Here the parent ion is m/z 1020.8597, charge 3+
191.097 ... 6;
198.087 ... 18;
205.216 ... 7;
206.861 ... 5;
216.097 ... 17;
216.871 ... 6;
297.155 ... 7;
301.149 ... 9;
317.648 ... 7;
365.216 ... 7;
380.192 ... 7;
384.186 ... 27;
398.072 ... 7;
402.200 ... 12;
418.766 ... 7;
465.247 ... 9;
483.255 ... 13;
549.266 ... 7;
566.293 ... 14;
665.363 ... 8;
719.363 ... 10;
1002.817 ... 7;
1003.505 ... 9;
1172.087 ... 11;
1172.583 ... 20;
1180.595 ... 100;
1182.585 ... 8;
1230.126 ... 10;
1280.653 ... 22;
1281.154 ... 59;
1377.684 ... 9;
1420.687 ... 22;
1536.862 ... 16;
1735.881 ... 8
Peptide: SVNTVTVPAWNNAGVLPPIRPNASGNSGDR [about even]
Ion assignments: 719.363 [y_14^2], 1003.505 [y_20^2], 1180.595 [y_23^2], 1230.126 [y_24^2], 1280.653 [y_25^2], 301.149 [b_3], 402.200 [b_4], 1420.687 [y_14-NH3], 1172.087 [y_23-NH3^2], 384.186 [b_4-H2O], 483.255 [b_5-H2O], 1377.684 [b_28-NH3^2], 198.087 [int NT-H2O], 216.097 [int NT], 1172.583 [y_23-NH3^2 13C], 1281.154 [y_25^2 13C]

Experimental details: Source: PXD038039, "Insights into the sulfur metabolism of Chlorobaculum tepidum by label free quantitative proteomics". Sample from Chlorobaculum tepidum TLS. Recorded for this sample: material: whole cell lysate; time: 20 hours post incubation. The proteins had been digested by trypsin. The method of fragmentation was HCD.